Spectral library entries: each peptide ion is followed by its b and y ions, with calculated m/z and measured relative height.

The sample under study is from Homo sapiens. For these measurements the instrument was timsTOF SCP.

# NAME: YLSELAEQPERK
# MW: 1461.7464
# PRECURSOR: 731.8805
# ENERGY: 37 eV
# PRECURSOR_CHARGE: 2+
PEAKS
277.155   329 "b2",
303.214   1000 "y2",
364.187   482 "b3",
493.229   727 "b4",
529.309   518 "y4",
606.313   776 "b5",
657.368   539 "y5",
677.350   441 "b6",
786.410   594 "y6",
857.448   524 "y7",
934.452   77 "b8",
970.532   371 "y8",
1099.574   692 "y9",
1186.606   378 "y10"

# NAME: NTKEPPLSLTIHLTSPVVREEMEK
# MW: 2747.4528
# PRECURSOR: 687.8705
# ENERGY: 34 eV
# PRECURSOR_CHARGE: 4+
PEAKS
276.155   369 "y2",
285.648   34 "b5²⁺",
344.193   304 "b3",
407.196   276 "y3",
411.195   280 "y6²⁺",
473.235   1000 "b4",
490.774   205 "b9²⁺",
536.238   205 "y4",
541.298   273 "b10²⁺",
558.790   915 "y9²⁺",
570.288   218 "b5",
602.306   454 "y10²⁺",
652.829   348 "y11²⁺",
666.370   468 "b12²⁺",
667.341   372 "b6",
709.371   904 "y12²⁺",
722.912   352 "b13²⁺",
777.901   283 "y13²⁺",
780.425   195 "b7",
821.382   317 "y6",
834.443   34 "y14²⁺",
867.457   430 "b8",
884.967   413 "y15²⁺",
915.012   393 "b17²⁺",
941.509   218 "y16²⁺",
985.025   338 "y17²⁺",
1081.589   198 "b10",
1090.093   331 "y19²⁺",
1116.572   174 "y9",
1194.673   191 "b11"

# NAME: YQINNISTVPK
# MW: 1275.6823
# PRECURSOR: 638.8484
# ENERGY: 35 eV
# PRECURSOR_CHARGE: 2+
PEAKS
244.166   438 "y2",
292.129   582 "b2",
343.234   336 "y3",
405.213   1000 "b3",
444.282   793 "y4",
519.256   346 "b4",
531.314   476 "y5",
633.299   438 "b5",
644.398   250 "y6",
746.383   481 "b6",
758.441   414 "y7",
833.415   327 "b7",
872.484   846 "y8",
985.568   495 "y9",
1113.626   159 "y10"

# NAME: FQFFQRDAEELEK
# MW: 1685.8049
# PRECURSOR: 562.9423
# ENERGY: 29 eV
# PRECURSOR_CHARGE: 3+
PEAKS
276.134   500 "b2",
417.198   475 "y7²⁺",
518.282   602 "y4",
559.278   352 "y9²⁺",
632.812   627 "y10²⁺",
647.325   214 "y5",
706.336   388 "b11²⁺",
706.346   1000 "y11²⁺",
770.376   235 "y12²⁺",
770.857   128 "b12²⁺",
989.490   383 "y8",
1264.617   46 "y10"

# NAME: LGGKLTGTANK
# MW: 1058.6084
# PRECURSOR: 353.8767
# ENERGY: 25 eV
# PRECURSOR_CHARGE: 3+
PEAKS
332.193   552 "y3",
356.229   1000 "b4",
490.262   506 "y5",
591.310   586 "y6",
704.394   471 "y7"